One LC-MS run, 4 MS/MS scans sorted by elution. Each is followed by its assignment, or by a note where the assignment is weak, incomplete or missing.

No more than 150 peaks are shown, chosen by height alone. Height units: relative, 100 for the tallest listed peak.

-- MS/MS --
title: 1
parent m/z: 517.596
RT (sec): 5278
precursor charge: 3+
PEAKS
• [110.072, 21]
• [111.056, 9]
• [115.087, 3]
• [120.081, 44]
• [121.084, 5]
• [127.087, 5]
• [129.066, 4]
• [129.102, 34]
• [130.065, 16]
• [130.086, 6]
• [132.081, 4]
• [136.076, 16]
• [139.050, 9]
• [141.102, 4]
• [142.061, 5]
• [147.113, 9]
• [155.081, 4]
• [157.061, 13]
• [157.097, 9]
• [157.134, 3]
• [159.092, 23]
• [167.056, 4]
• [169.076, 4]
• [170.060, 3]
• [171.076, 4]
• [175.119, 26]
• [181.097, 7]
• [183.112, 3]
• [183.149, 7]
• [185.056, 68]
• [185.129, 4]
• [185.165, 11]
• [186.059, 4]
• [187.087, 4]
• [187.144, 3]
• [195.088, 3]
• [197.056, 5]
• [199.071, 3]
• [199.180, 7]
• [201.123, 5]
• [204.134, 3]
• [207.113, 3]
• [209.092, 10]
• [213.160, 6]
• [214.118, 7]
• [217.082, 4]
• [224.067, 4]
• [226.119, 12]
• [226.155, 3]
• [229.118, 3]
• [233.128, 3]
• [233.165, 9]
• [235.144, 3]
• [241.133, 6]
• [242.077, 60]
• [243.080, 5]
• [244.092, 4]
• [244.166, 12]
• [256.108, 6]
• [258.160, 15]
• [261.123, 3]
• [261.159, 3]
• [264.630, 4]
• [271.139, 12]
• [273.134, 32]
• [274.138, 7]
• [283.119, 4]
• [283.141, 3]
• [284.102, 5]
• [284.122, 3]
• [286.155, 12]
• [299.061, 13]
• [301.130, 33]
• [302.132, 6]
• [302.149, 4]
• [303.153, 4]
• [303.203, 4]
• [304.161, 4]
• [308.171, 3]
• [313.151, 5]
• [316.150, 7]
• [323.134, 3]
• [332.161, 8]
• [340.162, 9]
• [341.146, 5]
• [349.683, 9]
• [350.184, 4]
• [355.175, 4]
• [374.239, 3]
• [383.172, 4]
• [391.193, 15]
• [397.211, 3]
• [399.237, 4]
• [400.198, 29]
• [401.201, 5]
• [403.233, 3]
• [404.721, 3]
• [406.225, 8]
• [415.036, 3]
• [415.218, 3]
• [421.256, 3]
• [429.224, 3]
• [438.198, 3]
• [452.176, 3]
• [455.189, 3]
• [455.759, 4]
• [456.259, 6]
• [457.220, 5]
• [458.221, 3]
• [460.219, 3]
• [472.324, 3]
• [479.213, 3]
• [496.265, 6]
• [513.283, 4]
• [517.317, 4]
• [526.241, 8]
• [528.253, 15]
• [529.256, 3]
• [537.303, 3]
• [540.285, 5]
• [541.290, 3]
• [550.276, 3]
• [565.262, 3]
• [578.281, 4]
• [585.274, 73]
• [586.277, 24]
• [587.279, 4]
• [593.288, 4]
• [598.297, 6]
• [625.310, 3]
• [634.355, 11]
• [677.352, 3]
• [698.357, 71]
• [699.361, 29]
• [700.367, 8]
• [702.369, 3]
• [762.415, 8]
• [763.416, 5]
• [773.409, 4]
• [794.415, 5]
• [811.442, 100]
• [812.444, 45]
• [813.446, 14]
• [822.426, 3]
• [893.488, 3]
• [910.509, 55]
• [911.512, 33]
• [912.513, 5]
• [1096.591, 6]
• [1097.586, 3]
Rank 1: GVDGQQLLYLDSDK, possible, 60%
Observed mass: 1549.766 Da
Annotated peaks: a2 129.10, y1-NH3 130.09, immonium Y 136.08, y1 147.11, b2 157.10, b6 585.27, b6 iso1 586.28, b6 iso2 587.28, b7 698.36, b7 iso1 699.36, b7 iso2 700.37, b8-NH3 794.42, b8 811.44, b8 iso1 812.44, b8 iso2 813.45

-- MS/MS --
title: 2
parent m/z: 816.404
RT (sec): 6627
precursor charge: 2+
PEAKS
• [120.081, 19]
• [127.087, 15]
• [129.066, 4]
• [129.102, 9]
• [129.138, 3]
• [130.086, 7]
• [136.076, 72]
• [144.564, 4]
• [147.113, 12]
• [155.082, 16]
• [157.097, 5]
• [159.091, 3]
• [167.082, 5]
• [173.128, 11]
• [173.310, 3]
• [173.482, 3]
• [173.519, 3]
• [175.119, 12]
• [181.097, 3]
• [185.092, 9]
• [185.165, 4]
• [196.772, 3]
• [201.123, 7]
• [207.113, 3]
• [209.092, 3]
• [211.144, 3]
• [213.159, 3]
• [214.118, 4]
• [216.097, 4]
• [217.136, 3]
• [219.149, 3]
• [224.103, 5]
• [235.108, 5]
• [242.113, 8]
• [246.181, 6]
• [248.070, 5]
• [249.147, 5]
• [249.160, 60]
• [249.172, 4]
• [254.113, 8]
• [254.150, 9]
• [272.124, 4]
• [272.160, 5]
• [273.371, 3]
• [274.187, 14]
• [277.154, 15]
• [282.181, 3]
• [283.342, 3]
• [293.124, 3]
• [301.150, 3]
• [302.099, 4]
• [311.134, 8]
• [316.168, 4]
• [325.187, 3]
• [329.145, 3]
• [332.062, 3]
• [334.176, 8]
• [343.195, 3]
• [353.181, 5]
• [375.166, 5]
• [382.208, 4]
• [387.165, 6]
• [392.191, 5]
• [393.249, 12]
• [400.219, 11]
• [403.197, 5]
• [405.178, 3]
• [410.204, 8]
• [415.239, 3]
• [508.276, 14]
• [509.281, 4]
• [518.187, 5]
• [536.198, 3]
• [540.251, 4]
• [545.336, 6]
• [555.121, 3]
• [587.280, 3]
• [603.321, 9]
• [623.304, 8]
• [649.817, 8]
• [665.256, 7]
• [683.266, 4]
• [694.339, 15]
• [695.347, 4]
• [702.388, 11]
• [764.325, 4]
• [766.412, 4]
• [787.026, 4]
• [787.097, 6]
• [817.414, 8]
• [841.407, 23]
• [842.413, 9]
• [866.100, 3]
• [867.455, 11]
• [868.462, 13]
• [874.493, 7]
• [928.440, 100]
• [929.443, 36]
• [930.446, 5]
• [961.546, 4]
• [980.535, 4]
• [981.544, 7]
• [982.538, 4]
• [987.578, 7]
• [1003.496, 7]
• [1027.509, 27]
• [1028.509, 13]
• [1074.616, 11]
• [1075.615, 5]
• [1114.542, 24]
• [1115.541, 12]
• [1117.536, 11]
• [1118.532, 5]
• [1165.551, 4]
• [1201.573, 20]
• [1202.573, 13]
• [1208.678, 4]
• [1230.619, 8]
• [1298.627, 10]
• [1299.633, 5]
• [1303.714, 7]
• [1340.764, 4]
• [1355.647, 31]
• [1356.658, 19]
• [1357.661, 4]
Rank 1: LYGPSSVSFADDFVK, confident, 99%
Intensity explained: 64%; Cleavages seen: 13 of 14; Observed mass: 1630.793 Da; Stretches of unproven order: L1-Y2
Annotated peaks: immonium F 120.08, internal GP-CO 127.09, y1-H2O 129.10, y1-NH3 130.09, immonium Y 136.08, y1 147.11, internal GP 155.08, internal PS-CO 157.10, internal PS-H2O 167.08, internal PS 185.09, internal SF-CO 207.11, internal GPS-H2O 224.10, internal SF 235.11, internal GPS 242.11, y2 246.18, a2 249.16, internal PSS-H2O 254.11, internal PSS 272.12, b2 277.15, internal ADD 302.10, b3-H2O 316.17, internal GPSS 329.15, b3 334.18, y3 393.25, internal YGPS 405.18, y4 508.28, y4 iso1 509.28, b6-H2O 587.28, y5 623.30, y12^2 649.82, y6 694.34, y6 iso1 695.35, y7 841.41, y7 iso1 842.41, y8 928.44, y8 iso1 929.44, y8 iso2 930.45, y9 1027.51, y9 iso1 1028.51, y10 1114.54, y10 iso1 1115.54, y11 1201.57, y11 iso1 1202.57, y12 1298.63, y12 iso1 1299.63, y13 1355.65, y13 iso1 1356.66, y13 iso2 1357.66
Probable second peptide in the scan: ASLMLNWDVSNGVAR, charge 2, m/z 816.91; its peaks: y1 175.12, b3 272.16, y6 603.32, y7 702.39, y8 817.41, y9 1003.50, b10 1117.54, y11 1230.62

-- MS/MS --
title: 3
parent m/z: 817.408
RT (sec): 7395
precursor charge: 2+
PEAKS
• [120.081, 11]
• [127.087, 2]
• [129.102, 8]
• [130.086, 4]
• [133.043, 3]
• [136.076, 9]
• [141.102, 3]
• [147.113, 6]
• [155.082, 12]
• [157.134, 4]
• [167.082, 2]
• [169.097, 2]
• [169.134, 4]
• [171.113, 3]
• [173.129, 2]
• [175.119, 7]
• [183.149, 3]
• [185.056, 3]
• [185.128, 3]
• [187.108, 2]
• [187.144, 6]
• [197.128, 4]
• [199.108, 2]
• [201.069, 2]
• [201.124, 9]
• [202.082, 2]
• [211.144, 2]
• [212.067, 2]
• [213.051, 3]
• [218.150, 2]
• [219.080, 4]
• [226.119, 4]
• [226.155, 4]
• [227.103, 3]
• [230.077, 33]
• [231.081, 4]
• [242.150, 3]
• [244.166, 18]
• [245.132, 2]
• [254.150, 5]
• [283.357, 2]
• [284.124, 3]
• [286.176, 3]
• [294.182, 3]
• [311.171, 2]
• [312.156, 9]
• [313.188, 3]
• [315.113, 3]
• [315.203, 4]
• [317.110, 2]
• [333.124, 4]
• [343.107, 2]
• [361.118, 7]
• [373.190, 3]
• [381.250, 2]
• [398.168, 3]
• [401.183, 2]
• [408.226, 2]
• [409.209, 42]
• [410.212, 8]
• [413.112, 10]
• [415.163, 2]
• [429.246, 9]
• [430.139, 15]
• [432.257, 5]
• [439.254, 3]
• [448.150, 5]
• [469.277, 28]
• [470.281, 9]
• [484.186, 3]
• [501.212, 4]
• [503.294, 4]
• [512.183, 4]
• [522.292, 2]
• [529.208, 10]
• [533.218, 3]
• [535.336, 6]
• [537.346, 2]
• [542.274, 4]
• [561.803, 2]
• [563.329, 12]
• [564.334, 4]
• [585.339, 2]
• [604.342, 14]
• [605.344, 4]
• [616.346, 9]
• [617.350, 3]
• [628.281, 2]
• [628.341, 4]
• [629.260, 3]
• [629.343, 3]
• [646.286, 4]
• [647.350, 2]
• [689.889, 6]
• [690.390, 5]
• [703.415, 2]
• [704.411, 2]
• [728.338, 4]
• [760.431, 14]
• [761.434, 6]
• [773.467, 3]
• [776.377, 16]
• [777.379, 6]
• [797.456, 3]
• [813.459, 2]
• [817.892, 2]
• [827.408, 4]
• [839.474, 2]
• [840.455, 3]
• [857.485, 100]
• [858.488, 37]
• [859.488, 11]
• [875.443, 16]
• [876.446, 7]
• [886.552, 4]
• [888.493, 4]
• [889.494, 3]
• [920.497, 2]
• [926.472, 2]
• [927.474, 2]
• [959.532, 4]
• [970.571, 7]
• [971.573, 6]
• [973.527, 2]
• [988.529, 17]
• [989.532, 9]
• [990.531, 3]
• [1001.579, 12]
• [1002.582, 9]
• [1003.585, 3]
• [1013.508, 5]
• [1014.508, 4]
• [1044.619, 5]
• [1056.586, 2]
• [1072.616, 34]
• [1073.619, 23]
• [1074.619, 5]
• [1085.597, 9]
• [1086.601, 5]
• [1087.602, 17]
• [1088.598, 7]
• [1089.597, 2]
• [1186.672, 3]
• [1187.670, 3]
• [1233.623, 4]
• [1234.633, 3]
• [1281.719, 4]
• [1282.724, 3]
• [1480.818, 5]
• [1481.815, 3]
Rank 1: DNMSVVLVC[Carbamidomethyl]FPGAPK, confident, 99%
Intensity explained: 32%; Cleavages seen: 12 of 14; Observed mass: 1632.801 Da; Stretches of unproven order: D1-N2, P11-G12
Annotated peaks: immonium F 120.08, y1-H2O 129.10, y1-NH3 130.09, immonium C(cam) 133.04, y1 147.11, a2 202.08, b2-H2O 212.07, b2-NH3 213.05, internal PGA 226.12, y2-H2O 226.16, b2 230.08, b2 iso1 231.08, y2 244.17, internal SVV 286.18, y3 315.20, a3 333.12, b3-H2O 343.11, b3 361.12, internal LVC[Carbamidomethyl] 373.19, b4-H2O 430.14, b4 448.15, y5 469.28, y5 iso1 470.28, b5-H2O 529.21, y6 616.35, y6 iso1 617.35, b6-H2O 628.28, b6-NH3 629.26, b6 646.29, y7 776.38, y7 iso1 777.38, y8 875.44, y8 iso1 876.45, y9 988.53, y9 iso1 989.53, y9 iso2 990.53, y10 1087.60, y10 iso1 1088.60, y10 iso2 1089.60, y11 1186.67, y11 iso1 1187.67

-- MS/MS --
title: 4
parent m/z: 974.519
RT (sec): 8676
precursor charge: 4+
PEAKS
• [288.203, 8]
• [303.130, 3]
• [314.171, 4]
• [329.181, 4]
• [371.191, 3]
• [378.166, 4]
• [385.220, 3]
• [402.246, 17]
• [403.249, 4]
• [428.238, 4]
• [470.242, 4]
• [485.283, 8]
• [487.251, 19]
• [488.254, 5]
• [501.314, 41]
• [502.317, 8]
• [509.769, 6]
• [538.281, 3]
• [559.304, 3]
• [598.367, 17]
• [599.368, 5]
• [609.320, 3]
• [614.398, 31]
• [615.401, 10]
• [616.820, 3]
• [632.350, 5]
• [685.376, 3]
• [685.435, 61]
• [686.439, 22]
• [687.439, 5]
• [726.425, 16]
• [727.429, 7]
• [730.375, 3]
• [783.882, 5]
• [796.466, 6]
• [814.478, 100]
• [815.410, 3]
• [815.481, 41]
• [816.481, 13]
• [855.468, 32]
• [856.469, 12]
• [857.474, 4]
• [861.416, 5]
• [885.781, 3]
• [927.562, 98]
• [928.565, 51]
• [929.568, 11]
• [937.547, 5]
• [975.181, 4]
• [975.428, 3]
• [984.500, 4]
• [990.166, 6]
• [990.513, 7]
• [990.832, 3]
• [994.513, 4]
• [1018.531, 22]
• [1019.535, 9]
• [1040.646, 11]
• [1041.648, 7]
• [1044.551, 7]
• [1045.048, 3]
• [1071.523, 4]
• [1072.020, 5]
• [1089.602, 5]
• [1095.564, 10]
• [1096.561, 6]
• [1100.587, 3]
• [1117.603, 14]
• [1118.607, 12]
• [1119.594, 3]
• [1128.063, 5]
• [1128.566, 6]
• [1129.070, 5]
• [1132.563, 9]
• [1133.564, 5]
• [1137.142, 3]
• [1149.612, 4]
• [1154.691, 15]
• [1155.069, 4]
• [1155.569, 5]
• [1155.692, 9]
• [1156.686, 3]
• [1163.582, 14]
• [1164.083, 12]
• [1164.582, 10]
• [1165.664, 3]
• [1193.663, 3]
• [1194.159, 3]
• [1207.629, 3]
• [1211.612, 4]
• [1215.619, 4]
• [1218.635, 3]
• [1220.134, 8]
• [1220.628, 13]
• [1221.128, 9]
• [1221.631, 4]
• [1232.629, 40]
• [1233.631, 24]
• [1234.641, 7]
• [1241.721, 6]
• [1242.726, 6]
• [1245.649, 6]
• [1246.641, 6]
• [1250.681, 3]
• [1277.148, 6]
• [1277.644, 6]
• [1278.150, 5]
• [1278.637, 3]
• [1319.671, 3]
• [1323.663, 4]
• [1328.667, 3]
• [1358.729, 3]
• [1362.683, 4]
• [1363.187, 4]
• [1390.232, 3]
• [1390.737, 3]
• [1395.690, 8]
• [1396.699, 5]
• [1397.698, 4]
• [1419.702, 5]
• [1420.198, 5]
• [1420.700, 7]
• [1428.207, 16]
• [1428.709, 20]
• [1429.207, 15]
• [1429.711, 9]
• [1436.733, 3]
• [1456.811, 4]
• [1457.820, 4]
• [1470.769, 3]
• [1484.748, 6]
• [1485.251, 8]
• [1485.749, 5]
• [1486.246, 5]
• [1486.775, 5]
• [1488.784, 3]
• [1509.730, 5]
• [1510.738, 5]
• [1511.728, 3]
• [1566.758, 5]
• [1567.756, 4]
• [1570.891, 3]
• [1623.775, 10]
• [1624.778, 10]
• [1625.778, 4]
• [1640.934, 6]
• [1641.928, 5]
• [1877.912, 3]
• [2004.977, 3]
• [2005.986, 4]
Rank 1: RISQIQEYVDYNGGPGVQHIALNTSNIIEAIVNLR, confident, 99%
Intensity explained: 85%; Cleavages seen: 27 of 34; Observed mass: 3894.047 Da; Stretches of unproven order: R1-Q4, P15-Q18, L34-R35
Annotated peaks: y2 288.20, internal NTS 303.13, internal IEA 314.17, internal ISQ 329.18, internal IQE 371.19, internal YVD 378.17, y3-NH3 385.22, y3 402.25, y3 iso1 403.25, b7^2 428.24, b4 485.28, y4 501.31, y4 iso1 502.32, b8^2 509.77, b9^2 559.30, b5 598.37, b5 iso1 599.37, y5 614.40, y5 iso1 615.40, b10^2 616.82, internal PGVQHI 632.35, y6 685.44, y6 iso1 686.44, y6 iso2 687.44, b6 726.43, b6 iso1 727.43, b13^2 783.88, y7-H2O 796.47, y7 814.48, y7 iso1 815.48, y7 iso2 816.48, b7 855.47, b7 iso1 856.47, b7 iso2 857.47, y8 927.56, y8 iso1 928.57, y8 iso2 929.57, b27^3 990.17, b8 1018.53, b8 iso1 1019.54, y9 1040.65, y9 iso1 1041.65, b19^2 1071.52, b19^2 iso1 1072.02, a9 1089.60, b9 1117.60, b9 iso1 1118.61, b20^2 1128.06, b20^2 iso1 1128.57, b20^2 iso2 1129.07, y10 1154.69, b21-NH3^2 1155.07, b21-NH3^2 iso1 1155.57, y10 iso1 1155.69, y10 iso2 1156.69, b21^2 1163.58, b21^2 iso1 1164.08, b21^2 iso2 1164.58, y23^2 1193.66, y23^2 iso1 1194.16, b22-NH3^2 1211.61, b22^2 1220.13, b22^2 iso1 1220.63, b22^2 iso2 1221.13, b22^2 iso3 1221.63, b10 1232.63, b10 iso1 1233.63, b10 iso2 1234.64, y11 1241.72, y11 iso1 1242.73, y24^2 1250.68, b23^2 1277.15, b23^2 iso1 1277.64, b23^2 iso2 1278.15, b25-NH3^2 1362.68, b25-NH3^2 iso1 1363.19, b11 1395.69, b11 iso1 1396.70, b11 iso2 1397.70, b26-NH3^2 1419.70, b26-NH3^2 iso1 1420.20, b26-NH3^2 iso2 1420.70, b26^2 1428.21, b26^2 iso1 1428.71, b26^2 iso2 1429.21, b26^2 iso3 1429.71, y13 1456.81, y13 iso1 1457.82, b27^2 1484.75, b27^2 iso1 1485.25, b27^2 iso2 1485.75, b27^2 iso3 1486.25, b12 1509.73, b12 iso1 1510.74, b13 1566.76, b13 iso1 1567.76, b14 1623.78, b14 iso1 1624.78, b14 iso2 1625.78, y15 1640.93, y15 iso1 1641.93, b18 2004.98, b18 iso1 2005.99

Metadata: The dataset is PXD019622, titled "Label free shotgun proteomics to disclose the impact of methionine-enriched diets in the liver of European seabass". The material is from Dicentrarchus labrax. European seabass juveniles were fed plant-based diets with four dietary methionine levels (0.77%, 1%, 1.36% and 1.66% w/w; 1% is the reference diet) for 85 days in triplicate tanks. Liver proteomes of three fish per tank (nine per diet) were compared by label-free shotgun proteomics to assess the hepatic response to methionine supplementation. Sample details: material: liver; time: 85 days of feeding. The proteins underwent trypsin digestion. The data come from Q Exactive.